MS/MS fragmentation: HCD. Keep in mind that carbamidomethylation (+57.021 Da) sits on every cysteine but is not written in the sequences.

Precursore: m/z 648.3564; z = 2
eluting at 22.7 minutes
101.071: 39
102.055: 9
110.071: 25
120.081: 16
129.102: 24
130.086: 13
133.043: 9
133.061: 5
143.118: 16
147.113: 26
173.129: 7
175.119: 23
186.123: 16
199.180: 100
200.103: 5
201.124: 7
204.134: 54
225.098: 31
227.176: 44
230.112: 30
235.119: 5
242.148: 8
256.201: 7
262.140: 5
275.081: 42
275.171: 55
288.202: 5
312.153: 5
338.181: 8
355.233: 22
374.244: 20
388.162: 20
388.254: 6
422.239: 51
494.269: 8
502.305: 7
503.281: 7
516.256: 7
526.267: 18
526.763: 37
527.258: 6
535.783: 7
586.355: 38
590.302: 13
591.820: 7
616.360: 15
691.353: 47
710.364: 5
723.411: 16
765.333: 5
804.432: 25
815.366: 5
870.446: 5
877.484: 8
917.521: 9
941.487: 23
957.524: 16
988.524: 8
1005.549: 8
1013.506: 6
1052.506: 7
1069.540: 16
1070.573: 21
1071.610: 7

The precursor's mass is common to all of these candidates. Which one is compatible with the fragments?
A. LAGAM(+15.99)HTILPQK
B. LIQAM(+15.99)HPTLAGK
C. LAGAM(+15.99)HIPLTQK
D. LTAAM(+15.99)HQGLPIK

(B)
Matched b and y ion counts: 4 for A, 13 for B, 6 for C and 2 for D.

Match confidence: 90%
Peak assignments: 147.11 [y_1+]; 204.13 [y_2+]; 275.17 [y_3+]; 388.25 [y_4+]; 586.36 [y_6+]; 723.41 [y_7+]; 870.45 [y_8+]; 941.49 [y_9+]; 1069.54 [y_10+]; 591.82 [y_11++]; 227.18 [b_2+]; 355.23 [b_3+]; 710.36 [b_6+]; 129.10 [y_1-H2O+]; 130.09 [y_1-NH3+]; 186.12 [y_2-H2O+]; 877.48 [y_9-CH4SO+]; 1005.55 [y_10-CH4SO+]; 1052.51 [y_10-NH3+]; 526.27 [y_10-H2O++]; 526.76 [y_10-NH3++]; 199.18 [a_2+]; 616.36 [prec-CH4SO++]; 200.10 [internal QA]; 235.12 [internal HP]; 242.15 [internal IQ]; 101.07 [imm. Q]; 110.07 [imm. H]